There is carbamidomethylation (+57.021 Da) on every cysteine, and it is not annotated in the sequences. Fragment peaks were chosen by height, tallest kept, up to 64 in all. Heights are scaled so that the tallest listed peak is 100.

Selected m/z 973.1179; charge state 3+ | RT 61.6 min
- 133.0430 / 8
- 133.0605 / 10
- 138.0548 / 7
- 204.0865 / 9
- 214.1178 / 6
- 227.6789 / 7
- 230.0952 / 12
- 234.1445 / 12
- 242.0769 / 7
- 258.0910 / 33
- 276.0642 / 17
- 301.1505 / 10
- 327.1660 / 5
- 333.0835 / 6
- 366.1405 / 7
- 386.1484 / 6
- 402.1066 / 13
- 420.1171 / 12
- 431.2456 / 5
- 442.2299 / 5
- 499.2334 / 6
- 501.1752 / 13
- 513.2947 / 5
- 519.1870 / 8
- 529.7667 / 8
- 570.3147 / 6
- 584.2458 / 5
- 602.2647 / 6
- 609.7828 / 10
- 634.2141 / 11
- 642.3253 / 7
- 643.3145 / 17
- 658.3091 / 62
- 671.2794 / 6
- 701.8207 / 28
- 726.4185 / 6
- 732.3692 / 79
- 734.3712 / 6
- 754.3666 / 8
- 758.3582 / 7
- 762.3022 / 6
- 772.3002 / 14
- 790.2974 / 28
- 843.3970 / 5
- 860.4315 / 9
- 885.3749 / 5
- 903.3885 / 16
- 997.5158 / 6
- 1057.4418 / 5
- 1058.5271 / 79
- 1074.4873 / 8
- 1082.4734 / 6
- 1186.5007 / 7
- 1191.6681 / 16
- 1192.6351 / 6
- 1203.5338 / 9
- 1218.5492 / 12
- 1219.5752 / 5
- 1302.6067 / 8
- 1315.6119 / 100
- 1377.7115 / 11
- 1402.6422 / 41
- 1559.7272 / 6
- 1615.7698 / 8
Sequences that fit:
1) DCGSVDGVIK(carb)EVNVSPCPTQPCQLSK (0.90)
Modifications: carbamylation on K10
Elemental formula: C119H197N35O44S3
Calculated mass: 2916.3416 Da
Error: -3.3 ppm
Matched intensity: 81%
Bond coverage: 17 of 25
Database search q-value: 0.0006
From protein: NPC intracellular cholesterol transporter 2 (NPC2, P61916)
Position in protein: 26-51
Species: Homo sapiens
Measured neutral mass: 2916.332 Da
Ions assigned: y2 (234.14) | y6 (732.37) | y7 (860.43) | y9 (1058.53) | y9++ (529.77) | y10 (1218.55) | y10++ (609.78) | y11 (1315.61) | y11++ (658.31) | y12 (1402.64) | y12++ (701.82) | y14 (1615.77) | b2 (276.06) | b3 (333.08) | b4 (420.12) | b5 (519.19) | b6 (634.21) | b8 (790.30) | b9 (903.39) | b10 (1074.49) | b11 (1203.53) | b11++ (602.26) | b12 (1302.61) | b14++ (758.36) | y7-NH3 (843.40) | b4-H2O (402.11) | b5-H2O (501.18) | b8-H2O (772.30) | b9-H2O (885.37) | b11-NH3 (1186.50) | a8 (762.30) | internal VN (214.12) | internal PC-CO (230.10) | internal PC (258.09) | internal K(carb)E (301.15) | internal PTQ (327.17) | internal QPC (386.15) | internal EVNV (442.23) | internal PCQL (499.23) | internal PCPTQ (584.25) | imm C(cam) (133.04)

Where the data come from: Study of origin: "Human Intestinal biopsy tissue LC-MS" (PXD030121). Sample: Homo sapiens. Conditions of this sample: material: colon biopsy tissue; clinical group: severe ulcerative colitis; treatment: none (no infliximab history). Enzymatic digestion was performed using trypsin. Spectra were recorded on Orbitrap Exploris 480 using HCD fragmentation.